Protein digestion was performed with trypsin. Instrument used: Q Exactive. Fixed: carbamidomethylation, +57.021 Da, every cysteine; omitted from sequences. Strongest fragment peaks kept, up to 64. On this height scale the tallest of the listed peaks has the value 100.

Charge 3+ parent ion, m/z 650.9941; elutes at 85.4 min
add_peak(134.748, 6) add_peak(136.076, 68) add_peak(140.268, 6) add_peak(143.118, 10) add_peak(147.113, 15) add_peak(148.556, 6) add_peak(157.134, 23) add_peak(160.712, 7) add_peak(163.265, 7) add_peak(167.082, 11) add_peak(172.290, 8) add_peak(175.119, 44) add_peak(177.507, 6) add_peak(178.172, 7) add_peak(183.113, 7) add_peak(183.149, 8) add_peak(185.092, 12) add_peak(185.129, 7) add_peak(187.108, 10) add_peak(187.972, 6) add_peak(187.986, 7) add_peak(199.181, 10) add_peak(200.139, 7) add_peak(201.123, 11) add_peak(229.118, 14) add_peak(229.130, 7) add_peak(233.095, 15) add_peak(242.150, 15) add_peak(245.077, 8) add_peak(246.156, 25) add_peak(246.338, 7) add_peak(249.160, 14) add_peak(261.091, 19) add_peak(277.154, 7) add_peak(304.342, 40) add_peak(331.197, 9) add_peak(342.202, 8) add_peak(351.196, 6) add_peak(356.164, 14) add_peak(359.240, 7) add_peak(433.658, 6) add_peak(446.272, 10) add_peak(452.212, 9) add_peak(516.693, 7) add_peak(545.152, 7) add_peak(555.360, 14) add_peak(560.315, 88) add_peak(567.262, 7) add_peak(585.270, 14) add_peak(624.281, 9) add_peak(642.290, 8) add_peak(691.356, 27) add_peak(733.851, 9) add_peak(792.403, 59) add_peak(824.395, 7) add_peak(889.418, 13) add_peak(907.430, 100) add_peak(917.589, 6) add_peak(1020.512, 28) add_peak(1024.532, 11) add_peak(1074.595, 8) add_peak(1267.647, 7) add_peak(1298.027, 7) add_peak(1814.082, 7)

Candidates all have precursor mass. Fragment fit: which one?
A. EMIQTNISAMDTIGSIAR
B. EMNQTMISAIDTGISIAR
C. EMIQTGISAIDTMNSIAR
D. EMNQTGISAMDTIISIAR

Candidate C, EMIQTGISAIDTMNSIAR.

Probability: 99%
Peak assignments: 157.134: int. AI-CO, 175.119: y(1), 183.113: int. IS-H2O, 185.129: int. AI, 201.123: int. IS, 229.118: int. ID, 229.130: y(2)-NH3, 233.095: a(2), 242.150: int. IQ, 246.156: y(2), 261.091: b(2), 356.164: b(3)-H2O, 359.240: y(3), 446.272: y(4), 560.315: y(5), 585.270: b(5)-H2O, 642.290: b(6)-H2O, 691.356: y(6), 792.403: y(7), 889.418: y(8)-H2O, 907.430: y(8), 1020.512: y(9)